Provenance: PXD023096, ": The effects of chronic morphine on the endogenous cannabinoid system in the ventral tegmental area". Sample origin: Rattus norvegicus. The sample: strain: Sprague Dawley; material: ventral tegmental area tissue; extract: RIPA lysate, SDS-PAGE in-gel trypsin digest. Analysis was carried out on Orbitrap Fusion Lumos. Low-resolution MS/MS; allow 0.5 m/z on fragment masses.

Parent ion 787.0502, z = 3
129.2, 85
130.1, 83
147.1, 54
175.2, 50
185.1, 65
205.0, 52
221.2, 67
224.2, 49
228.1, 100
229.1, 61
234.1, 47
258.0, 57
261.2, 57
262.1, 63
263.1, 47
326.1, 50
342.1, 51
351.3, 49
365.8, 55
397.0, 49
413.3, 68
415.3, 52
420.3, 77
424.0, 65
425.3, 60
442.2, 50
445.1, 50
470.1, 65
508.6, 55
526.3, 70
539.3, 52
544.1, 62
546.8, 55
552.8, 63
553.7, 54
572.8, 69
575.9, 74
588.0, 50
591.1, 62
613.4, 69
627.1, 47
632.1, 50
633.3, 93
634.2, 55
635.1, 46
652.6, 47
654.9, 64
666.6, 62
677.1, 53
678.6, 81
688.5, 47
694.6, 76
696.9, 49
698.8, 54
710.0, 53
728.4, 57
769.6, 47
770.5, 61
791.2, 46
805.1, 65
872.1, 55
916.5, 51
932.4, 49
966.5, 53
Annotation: nothing assigned
Peptide call: no confident match